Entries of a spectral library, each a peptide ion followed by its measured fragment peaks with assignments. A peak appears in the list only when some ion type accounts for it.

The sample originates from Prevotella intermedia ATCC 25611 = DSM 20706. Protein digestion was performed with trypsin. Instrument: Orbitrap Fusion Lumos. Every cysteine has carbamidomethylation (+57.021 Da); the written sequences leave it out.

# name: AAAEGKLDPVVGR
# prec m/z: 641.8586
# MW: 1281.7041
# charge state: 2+
m/z=115.086 ab=0.05 ion=a2+; m/z=143.081 ab=0.17 ion=b2+; m/z=175.119 ab=0.09 ion=y1+; m/z=186.123 ab=0.13 ion=a3+; m/z=201.087 ab=0.08 ion=internal AE; m/z=214.118 ab=0.16 ion=b3+; m/z=232.140 ab=0.06 ion=y2+; m/z=258.108 ab=0.04 ion=internal AEG; m/z=315.166 ab=0.07 ion=a4+; m/z=329.145 ab=0.03 ion=internal AAEG;
m/z=331.208 ab=0.04 ion=y3+; m/z=343.161 ab=0.07 ion=b4+; m/z=400.182 ab=0.03 ion=b5+; m/z=414.235 ab=0.05 ion=internal GKLD; m/z=442.271 ab=0.04 ion=y8++; m/z=470.782 ab=0.11 ion=y9++; m/z=526.297 ab=0.05 ion=b11++; m/z=527.330 ab=1.00 ion=y5+; m/z=528.278 ab=0.05 ion=b6+; m/z=535.303 ab=0.06 ion=y10++;
m/z=570.822 ab=0.16 ion=y11++; m/z=606.339 ab=0.09 ion=y12++; m/z=623.349 ab=0.03 ion=b7-H2O+; m/z=632.849 ab=0.03 ion=precursor-H2O++; m/z=755.440 ab=0.33 ion=y7+; m/z=756.387 ab=0.14 ion=b8+; m/z=883.534 ab=0.08 ion=y8+; m/z=940.555 ab=0.30 ion=y9+; m/z=1069.597 ab=0.09 ion=y10+; m/z=1140.633 ab=0.06 ion=y11+
$$$$
P(correct): 99%

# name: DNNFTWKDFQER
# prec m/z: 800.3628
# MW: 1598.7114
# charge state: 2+
m/z=102.055 ab=0.06 ion=E immonium; m/z=120.080 ab=0.19 ion=F immonium; m/z=159.091 ab=0.13 ion=W immonium; m/z=175.119 ab=0.36 ion=y1+; m/z=202.083 ab=0.05 ion=a2+; m/z=212.066 ab=0.07 ion=b2-H2O+; m/z=213.051 ab=0.06 ion=b2-NH3+; m/z=229.093 ab=0.08 ion=internal NN; m/z=230.077 ab=0.63 ion=b2+; m/z=234.124 ab=0.13 ion=internal NF-CO;
m/z=258.108 ab=0.06 ion=internal QE; m/z=262.119 ab=0.08 ion=internal NF; m/z=304.162 ab=0.08 ion=y2+; m/z=315.181 ab=0.05 ion=internal WK; m/z=326.109 ab=0.07 ion=b3-H2O+; m/z=327.094 ab=0.14 ion=b3-NH3+; m/z=344.120 ab=0.44 ion=b3+; m/z=363.166 ab=0.06 ion=internal NFT; m/z=432.220 ab=0.08 ion=y3+; m/z=463.194 ab=0.11 ion=a4+;
m/z=491.188 ab=0.12 ion=b4+; m/z=504.748 ab=0.06 ion=y7++; m/z=574.226 ab=0.07 ion=b5-H2O+; m/z=579.289 ab=0.76 ion=y4+; m/z=592.238 ab=0.11 ion=b5+; m/z=628.806 ab=0.17 ion=y9++; m/z=685.826 ab=0.08 ion=y10++; m/z=694.315 ab=0.71 ion=y5+; m/z=742.848 ab=0.12 ion=y11++; m/z=791.362 ab=0.10 ion=precursor-H2O++;
m/z=791.854 ab=0.19 ion=precursor-NH3++; m/z=805.389 ab=0.09 ion=y6-NH3+; m/z=822.410 ab=0.70 ion=y6+; m/z=991.459 ab=0.06 ion=y7-NH3+; m/z=1008.490 ab=0.83 ion=y7+; m/z=1021.444 ab=0.05 ion=b8+; m/z=1091.524 ab=0.07 ion=y8-H2O+; m/z=1109.537 ab=1.00 ion=y8+; m/z=1256.606 ab=0.25 ion=y9+; m/z=1370.653 ab=0.09 ion=y10+
$$$$
P(correct): 99%

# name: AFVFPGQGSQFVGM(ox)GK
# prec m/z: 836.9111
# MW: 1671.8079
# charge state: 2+
m/z=101.071 ab=0.02 ion=Q immonium; m/z=120.080 ab=0.14 ion=F immonium; m/z=129.102 ab=0.03 ion=y1-H2O+; m/z=147.113 ab=0.02 ion=y1+; m/z=155.081 ab=0.04 ion=internal PG; m/z=191.118 ab=0.26 ion=a2+; m/z=204.134 ab=0.07 ion=y2+; m/z=217.133 ab=0.03 ion=internal FP-CO; m/z=219.113 ab=1.00 ion=b2+; m/z=219.149 ab=0.07 ion=internal FV-CO;
m/z=245.128 ab=0.02 ion=internal FP; m/z=247.144 ab=0.05 ion=internal FV; m/z=283.140 ab=0.11 ion=internal PGQ; m/z=318.181 ab=0.48 ion=b3+; m/z=340.161 ab=0.04 ion=internal PGQG; m/z=344.193 ab=0.10 ion=y4-CH4SO+; m/z=351.169 ab=0.03 ion=y3+; m/z=408.191 ab=0.18 ion=y4+; m/z=427.193 ab=0.02 ion=internal PGQGS; m/z=443.260 ab=0.04 ion=y5-CH4SO+;
m/z=507.259 ab=0.08 ion=y5+; m/z=555.252 ab=0.04 ion=internal PGQGSQ; m/z=572.791 ab=0.10 ion=y12-CH4SO++; m/z=590.329 ab=0.06 ion=y6-CH4SO+; m/z=595.784 ab=0.02 ion=y12-H2O++; m/z=596.280 ab=0.04 ion=y12-NH3++; m/z=604.790 ab=0.23 ion=y12++; m/z=646.325 ab=0.04 ion=y13-CH4SO++; m/z=646.827 ab=0.04 ion=y13-CH4SO++ 13C; m/z=654.327 ab=0.06 ion=y6+;
m/z=678.323 ab=0.07 ion=y13++; m/z=782.384 ab=0.03 ion=y7+; m/z=801.388 ab=0.10 ion=y15++; m/z=805.419 ab=0.03 ion=y8-CH4SO+; m/z=862.440 ab=0.09 ion=y9-CH4SO+; m/z=869.418 ab=0.03 ion=y8+; m/z=926.438 ab=0.12 ion=y9+; m/z=990.499 ab=0.02 ion=y10-CH4SO+; m/z=1037.472 ab=0.02 ion=y10-NH3+; m/z=1047.520 ab=0.09 ion=y11-CH4SO+;
m/z=1111.518 ab=0.11 ion=y11+; m/z=1144.572 ab=0.39 ion=y12-CH4SO+; m/z=1191.553 ab=0.03 ion=y12-NH3+; m/z=1208.570 ab=0.30 ion=y12+; m/z=1291.639 ab=0.04 ion=y13-CH4SO+; m/z=1355.638 ab=0.04 ion=y13+
$$$$
P(correct): 99%

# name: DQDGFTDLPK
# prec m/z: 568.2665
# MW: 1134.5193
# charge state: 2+
m/z=84.080 ab=0.12 ion=K-NH3 immonium; m/z=86.096 ab=0.36 ion=L/I immonium; m/z=88.039 ab=0.12 ion=a1+; m/z=120.080 ab=0.38 ion=F immonium; m/z=129.102 ab=0.34 ion=y1-H2O+; m/z=147.113 ab=0.17 ion=y1+; m/z=226.083 ab=0.21 ion=b2-H2O+; m/z=226.155 ab=0.19 ion=y2-H2O+; m/z=227.066 ab=0.25 ion=b2-NH3+; m/z=244.093 ab=0.45 ion=b2+;
m/z=244.165 ab=1.00 ion=y2+; m/z=357.249 ab=0.21 ion=y3+; m/z=472.275 ab=0.17 ion=y4+; m/z=573.323 ab=0.33 ion=y5+; m/z=777.409 ab=0.28 ion=y7+; m/z=892.444 ab=0.63 ion=y8+
$$$$
P(correct): 99%

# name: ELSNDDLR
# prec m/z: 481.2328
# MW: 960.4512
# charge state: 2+
m/z=84.044 ab=0.09 ion=E-H2O immonium; m/z=86.096 ab=1.00 ion=L/I immonium; m/z=102.055 ab=0.25 ion=a1+; m/z=175.119 ab=0.40 ion=y1+; m/z=215.139 ab=0.81 ion=a2+; m/z=225.123 ab=0.15 ion=b2-H2O+; m/z=243.134 ab=0.10 ion=b2+; m/z=288.203 ab=0.85 ion=y2+; m/z=403.230 ab=0.21 ion=y3+; m/z=518.258 ab=0.28 ion=y4+;
m/z=615.274 ab=0.09 ion=y5-NH3+; m/z=632.301 ab=0.26 ion=y5+; m/z=702.307 ab=0.13 ion=y6-NH3+; m/z=719.332 ab=0.80 ion=y6+
$$$$
P(correct): 99%

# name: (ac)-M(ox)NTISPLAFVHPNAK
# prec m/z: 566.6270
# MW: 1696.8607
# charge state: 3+
m/z=120.080 ab=1.00 ion=F immonium; m/z=129.102 ab=0.12 ion=y1-H2O+; m/z=147.112 ab=0.06 ion=y1+; m/z=183.149 ab=0.08 ion=internal PL-CO; m/z=211.144 ab=0.13 ion=internal PL; m/z=212.103 ab=0.11 ion=internal PN; m/z=283.655 ab=0.10 ion=y5++; m/z=318.181 ab=0.08 ion=internal AFV; m/z=387.132 ab=0.12 ion=b3-H2O+; m/z=429.246 ab=0.38 ion=y4+;
m/z=547.312 ab=0.22 ion=y10++; m/z=587.244 ab=0.10 ion=b5-H2O+; m/z=590.830 ab=0.11 ion=y11++; m/z=591.331 ab=0.12 ion=y11++ 13C; m/z=665.373 ab=0.18 ion=y6+; m/z=812.441 ab=0.27 ion=y7+; m/z=883.478 ab=0.21 ion=y8+; m/z=996.561 ab=0.09 ion=y9+; m/z=1093.619 ab=0.15 ion=y10+; m/z=1180.649 ab=0.15 ion=y11+
$$$$
P(correct): 99%